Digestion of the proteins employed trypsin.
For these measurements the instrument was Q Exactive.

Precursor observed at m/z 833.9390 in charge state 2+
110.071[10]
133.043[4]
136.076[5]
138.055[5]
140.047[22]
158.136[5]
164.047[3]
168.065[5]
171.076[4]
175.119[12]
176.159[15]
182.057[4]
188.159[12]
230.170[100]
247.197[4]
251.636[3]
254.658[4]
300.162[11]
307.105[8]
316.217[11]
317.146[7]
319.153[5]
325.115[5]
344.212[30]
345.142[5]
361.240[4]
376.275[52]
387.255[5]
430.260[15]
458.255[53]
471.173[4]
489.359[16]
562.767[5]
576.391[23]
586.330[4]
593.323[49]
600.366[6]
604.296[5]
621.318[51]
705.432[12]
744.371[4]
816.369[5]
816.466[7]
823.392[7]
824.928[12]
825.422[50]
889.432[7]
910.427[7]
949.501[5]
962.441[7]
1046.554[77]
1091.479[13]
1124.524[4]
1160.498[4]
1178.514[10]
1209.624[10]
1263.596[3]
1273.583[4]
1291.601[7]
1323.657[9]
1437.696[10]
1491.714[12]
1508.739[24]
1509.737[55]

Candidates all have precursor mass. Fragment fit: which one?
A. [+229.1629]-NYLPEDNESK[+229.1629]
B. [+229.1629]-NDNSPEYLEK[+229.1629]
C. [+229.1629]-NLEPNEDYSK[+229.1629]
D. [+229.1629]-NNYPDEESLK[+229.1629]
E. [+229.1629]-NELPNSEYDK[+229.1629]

Choice D, [+229.1629]-NNYPDEESLK[+229.1629].

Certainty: 0.99
Identified fragments: immonium Y (136.076) | cleaved tag (230.170) | a1 (316.217) | b1 (344.212) | y1 (376.275) | a2 (430.260) | b2 (458.255) | int(PDEE) (471.173) | y2 (489.359) | y3 (576.391) | a3 (593.323) | b3-NH3 (604.296) | b3 (621.318) | y4 (705.432) | b5-NH3 (816.369) | y5-H2O (816.466) | prec-H2O²⁺ (824.928) | prec-NH3²⁺ (825.422) | y6 (949.501) | b6 (962.441) | y7 (1046.554) | b7 (1091.479) | b8-H2O (1160.498) | b8 (1178.514) | y8 (1209.624) | a9 (1263.596) | b9-H2O (1273.583) | b9 (1291.601) | y9 (1323.657)